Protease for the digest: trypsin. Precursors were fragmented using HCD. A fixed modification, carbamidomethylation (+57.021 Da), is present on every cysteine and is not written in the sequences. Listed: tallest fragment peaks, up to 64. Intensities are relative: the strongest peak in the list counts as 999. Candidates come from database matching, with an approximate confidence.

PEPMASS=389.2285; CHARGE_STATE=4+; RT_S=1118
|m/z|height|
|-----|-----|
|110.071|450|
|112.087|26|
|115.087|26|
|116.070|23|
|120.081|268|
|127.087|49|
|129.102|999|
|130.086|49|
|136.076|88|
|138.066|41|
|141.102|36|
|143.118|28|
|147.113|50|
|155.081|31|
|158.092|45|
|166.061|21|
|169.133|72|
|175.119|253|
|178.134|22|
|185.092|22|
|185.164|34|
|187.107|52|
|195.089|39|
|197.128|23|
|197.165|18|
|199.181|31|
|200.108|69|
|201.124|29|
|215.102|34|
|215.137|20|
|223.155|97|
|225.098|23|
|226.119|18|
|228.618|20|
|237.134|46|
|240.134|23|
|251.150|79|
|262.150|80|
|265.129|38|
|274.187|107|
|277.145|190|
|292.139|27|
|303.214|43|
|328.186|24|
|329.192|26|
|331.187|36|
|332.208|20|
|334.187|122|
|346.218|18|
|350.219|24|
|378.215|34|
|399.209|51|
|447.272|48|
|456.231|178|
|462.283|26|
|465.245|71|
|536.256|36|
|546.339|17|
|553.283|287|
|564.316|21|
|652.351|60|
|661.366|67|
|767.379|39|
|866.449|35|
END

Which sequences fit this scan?
1) IKPVHIVDVPGHSR: 0.98

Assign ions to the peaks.
- 110.071: imm H
- 553.283: y5
- 175.119: y1
- 277.145: y5^2+
- 456.231: y4
- 334.187: PVH internal
- 262.150: y2
- 465.245: HIVD internal
- 200.108: y3^2+
- 661.366: PVHIVD internal
- 652.351: y6
- 399.209: y3
- 447.272: PVHI internal
- 158.092: y1-NH3
- 767.379: y7
- 536.256: y5-NH3
- 866.449: y8
- 292.139: PGH internal
- 112.087: imm R-NH3
- 462.283: KPVH internal
- 350.219: VHI internal
- 328.186: IVD internal
- 228.618: y4^2+
- 546.339: PVHIV internal

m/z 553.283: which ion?
m/z 553.283 is y5: the last 5 residues (PGHSR), charge 1+.

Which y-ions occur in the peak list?
y1, y2, y3, y4, y5, y6, y7 and y8.

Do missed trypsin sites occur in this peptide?
None present.

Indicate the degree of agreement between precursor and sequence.
Calculation gives m/z 389.2282, hence an error of +0.7 ppm.